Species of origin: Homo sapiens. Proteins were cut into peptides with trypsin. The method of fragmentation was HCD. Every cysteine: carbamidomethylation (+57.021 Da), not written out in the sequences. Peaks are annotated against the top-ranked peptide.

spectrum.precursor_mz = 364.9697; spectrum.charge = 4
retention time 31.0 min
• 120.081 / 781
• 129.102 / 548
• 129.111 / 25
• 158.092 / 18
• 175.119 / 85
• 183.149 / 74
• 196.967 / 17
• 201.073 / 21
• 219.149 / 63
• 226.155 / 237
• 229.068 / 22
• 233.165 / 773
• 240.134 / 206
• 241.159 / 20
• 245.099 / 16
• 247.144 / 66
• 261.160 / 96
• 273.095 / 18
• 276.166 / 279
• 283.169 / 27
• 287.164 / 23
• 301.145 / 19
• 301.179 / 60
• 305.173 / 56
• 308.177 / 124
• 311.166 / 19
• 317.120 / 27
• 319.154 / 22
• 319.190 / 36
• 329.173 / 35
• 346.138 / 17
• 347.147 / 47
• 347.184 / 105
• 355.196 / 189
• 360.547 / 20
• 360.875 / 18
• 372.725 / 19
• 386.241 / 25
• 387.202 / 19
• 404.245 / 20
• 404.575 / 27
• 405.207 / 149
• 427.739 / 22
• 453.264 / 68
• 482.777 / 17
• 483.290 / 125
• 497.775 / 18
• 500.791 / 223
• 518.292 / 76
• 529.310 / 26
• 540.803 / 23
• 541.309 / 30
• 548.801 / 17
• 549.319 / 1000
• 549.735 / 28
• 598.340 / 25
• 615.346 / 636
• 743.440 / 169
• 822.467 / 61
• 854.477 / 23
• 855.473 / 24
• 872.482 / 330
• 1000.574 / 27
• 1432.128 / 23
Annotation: 549.319 is y_9 2+; 120.081 is imm(F); 233.165 is FI-CO internal; 615.346 is y_5; 872.482 is y_7; 276.166 is y_2; 226.155 is PK internal; 500.791 is y_8 2+; 355.196 is PKE internal; 743.440 is y_6; 405.207 is y_3; 483.290 is PKEK internal; 308.177 is y_5 2+; 261.160 is FI internal; 175.119 is y_1; 518.292 is y_4; 453.264 is y_11 3+; 247.144 is b_2; 219.149 is a_2; 541.309 is y_9-NH3 2+ isotope; 1000.574 is y_8; 386.241 is KEK internal; 855.473 is y_7-H2O isotope; 540.803 is y_9-NH3 2+; 854.477 is y_7-H2O; 427.739 is y_7-H2O 2+; 404.245 is y_10 3+; 387.202 is y_3-H2O; 158.092 is y_1-NH3
Candidates, best first:
1. VFIPKEKPIETR | 0.99
Elemental formula: C68H113N17O18; Share of listed intensity explained: 76%; Bond coverage: 11 of 11; Residues the ladder does not order: none